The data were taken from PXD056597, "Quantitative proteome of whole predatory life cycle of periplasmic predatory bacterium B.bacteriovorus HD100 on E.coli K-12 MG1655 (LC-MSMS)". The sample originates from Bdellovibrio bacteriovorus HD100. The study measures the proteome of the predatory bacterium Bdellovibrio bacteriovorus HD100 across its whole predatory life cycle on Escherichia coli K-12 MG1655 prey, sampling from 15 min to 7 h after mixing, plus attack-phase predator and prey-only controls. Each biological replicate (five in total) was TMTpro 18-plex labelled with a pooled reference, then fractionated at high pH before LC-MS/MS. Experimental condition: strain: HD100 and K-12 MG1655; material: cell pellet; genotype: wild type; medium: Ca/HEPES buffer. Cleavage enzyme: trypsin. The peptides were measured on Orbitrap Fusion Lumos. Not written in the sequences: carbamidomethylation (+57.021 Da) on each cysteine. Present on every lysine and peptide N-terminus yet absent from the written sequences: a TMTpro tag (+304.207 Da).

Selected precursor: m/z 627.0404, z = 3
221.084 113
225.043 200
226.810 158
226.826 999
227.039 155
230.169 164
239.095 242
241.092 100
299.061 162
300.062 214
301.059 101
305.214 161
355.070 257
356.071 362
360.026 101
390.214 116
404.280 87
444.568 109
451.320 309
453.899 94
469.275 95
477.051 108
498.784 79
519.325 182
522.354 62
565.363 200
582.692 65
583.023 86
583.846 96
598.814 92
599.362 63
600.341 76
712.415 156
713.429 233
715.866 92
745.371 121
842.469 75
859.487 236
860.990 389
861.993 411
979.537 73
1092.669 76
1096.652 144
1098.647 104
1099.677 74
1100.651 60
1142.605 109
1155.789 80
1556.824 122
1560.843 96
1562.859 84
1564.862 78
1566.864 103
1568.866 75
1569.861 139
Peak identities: 600.341 [y6]; 713.429 [y7]; 842.469 [y8]; 979.537 [y9]; 1142.605 [y10]; 519.325 [b3²⁺]; 583.846 [b4²⁺]; 712.415 [b7²⁺]; 305.214 [intact tag]
Proposed peptides:
1) KYHELGSLAPR (90%)
Mods: only the fixed ones | Precursor error: +1.1 ppm | Cleavages seen: 6 of 10 | Measured neutral mass: 1878.099 Da | Residues whose order the peaks leave open: G6-S7, L8-R11